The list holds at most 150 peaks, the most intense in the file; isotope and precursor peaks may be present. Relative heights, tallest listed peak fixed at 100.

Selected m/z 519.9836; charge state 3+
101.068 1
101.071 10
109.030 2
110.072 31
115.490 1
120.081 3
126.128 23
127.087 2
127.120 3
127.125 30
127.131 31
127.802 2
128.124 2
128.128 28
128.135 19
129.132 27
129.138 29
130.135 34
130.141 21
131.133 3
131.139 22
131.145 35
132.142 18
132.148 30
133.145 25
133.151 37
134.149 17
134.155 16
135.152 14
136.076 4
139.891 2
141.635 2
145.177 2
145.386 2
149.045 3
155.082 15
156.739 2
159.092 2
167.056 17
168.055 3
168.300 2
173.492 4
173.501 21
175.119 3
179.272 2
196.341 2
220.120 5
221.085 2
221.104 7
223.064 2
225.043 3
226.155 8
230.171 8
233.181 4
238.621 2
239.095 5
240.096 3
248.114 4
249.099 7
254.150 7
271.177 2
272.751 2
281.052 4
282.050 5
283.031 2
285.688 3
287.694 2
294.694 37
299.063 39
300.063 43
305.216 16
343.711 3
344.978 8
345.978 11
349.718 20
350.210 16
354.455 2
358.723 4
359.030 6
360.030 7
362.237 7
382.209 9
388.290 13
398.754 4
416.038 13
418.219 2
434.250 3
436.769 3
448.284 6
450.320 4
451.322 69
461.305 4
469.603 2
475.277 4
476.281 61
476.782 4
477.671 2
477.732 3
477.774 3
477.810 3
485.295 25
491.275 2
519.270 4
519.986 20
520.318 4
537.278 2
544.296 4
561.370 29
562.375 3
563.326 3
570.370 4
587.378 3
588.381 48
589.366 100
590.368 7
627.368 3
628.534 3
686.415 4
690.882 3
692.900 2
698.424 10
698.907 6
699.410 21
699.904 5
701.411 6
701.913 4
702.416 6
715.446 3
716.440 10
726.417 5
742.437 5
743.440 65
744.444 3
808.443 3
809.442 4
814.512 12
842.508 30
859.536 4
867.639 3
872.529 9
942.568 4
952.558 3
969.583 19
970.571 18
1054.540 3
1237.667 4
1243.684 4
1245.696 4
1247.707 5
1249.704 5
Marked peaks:
451.322	y1 +K[TMTpro]
588.381	y2 +H
294.694	y2++
716.440	y3 +Q
358.723	y3++
872.529	y5 +GV
436.769	y5++
969.583	y6 +P
485.295	y6++
362.237	b1 +[TMTpro]-G
476.281	b2 +N
589.366	b3 +L
686.415	b4 +P
743.440	b5 +G
842.508	b6 +V
970.571	b7 +Q
570.370	y2-H2O
698.424	y3-H2O
699.410	y3-NH3
350.210	y3-NH3++
726.417	b5-NH3
952.558	b7-H2O
448.284	a2
561.370	a3
715.446	a5
814.512	a6
942.568	a7
519.986	precursor+++
127.087	int. PG-CO
155.082	int. PG
254.150	int. PGV
382.209	int. NLPG
519.270	int. PGVQH
101.071	Imm-Q
110.072	Imm-H
305.216	whole tag
126.128	reporter ion
127.120	reporter ion
127.125	reporter ion
127.131	reporter ion
128.124	reporter ion
128.128	reporter ion
128.135	reporter ion
129.132	reporter ion
129.138	reporter ion
130.135	reporter ion
130.141	reporter ion
131.133	reporter ion
131.139	reporter ion
131.145	reporter ion
132.142	reporter ion
132.148	reporter ion
133.145	reporter ion
133.151	reporter ion
134.149	reporter ion
134.155	reporter ion
135.152	reporter ion
520.318	precursor+++ M+1
562.375	a3 M+1
590.368	b3 M+1
744.444	b5 M+1
What it could be:
1. [TMTpro]-GNLPGVQHK[TMTpro] [99%]
Molecular formula: C57[13C]14H118N16[15N]4O18
Monoisotopic mass: 1556.9284 Da
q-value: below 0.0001
Species: Mus musculus

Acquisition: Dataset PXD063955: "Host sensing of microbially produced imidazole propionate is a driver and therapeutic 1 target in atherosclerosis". Sample from Mus musculus. Protease used: trypsin. Run on Orbitrap Fusion, fragmented with HCD.